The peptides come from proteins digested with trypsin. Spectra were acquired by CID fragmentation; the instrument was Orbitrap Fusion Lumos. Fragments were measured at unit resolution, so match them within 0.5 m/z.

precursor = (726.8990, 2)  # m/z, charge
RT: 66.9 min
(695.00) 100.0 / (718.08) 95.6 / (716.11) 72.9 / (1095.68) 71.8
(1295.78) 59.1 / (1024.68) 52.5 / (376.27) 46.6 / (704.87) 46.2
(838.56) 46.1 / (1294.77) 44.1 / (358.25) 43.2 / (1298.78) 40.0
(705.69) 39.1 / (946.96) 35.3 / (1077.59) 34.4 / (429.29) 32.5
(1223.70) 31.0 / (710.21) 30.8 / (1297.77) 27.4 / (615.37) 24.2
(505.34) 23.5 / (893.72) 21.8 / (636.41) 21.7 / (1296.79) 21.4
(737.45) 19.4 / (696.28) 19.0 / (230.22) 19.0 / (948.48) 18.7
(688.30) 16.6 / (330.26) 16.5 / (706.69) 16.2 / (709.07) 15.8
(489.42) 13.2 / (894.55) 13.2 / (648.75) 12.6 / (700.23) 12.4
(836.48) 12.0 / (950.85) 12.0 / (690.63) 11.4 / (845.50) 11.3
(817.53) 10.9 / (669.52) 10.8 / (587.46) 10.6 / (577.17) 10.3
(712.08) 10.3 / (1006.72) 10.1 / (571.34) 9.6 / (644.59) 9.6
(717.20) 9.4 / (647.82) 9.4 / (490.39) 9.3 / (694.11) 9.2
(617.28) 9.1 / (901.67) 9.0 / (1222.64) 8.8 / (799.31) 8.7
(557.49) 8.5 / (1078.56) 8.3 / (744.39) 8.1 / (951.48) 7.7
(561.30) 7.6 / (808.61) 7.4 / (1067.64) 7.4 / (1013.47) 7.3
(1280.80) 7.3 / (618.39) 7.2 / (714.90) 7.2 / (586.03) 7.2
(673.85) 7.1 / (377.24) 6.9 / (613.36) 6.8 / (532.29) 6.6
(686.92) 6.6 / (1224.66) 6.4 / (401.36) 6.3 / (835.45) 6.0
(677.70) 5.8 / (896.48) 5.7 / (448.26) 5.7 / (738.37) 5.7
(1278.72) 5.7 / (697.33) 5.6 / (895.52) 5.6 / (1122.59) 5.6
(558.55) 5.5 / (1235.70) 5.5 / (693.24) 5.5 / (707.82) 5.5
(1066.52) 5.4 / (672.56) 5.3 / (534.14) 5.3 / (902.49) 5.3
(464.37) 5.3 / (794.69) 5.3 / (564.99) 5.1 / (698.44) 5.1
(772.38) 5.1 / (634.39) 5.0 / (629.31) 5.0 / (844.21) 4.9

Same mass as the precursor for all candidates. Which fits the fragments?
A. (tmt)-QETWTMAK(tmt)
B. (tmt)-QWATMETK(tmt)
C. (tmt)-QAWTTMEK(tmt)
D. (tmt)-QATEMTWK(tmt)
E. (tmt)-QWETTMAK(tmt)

(tmt)-QAWTTMEK(tmt), choice C.

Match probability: 0.99
Marked peaks: 330.26: a(1), 358.25: b(1), 376.27: y(1), 377.24: y(1) isotope, 401.36: a(2), 429.29: b(2), 505.34: y(2), 587.46: a(3), 615.37: b(3), 636.41: y(3), 718.08: precursor-H2O^2+, 737.45: y(4), 738.37: y(4) isotope, 817.53: b(5), 838.56: y(5), 948.48: b(6), 1024.68: y(6), 1077.59: b(7), 1095.68: y(7)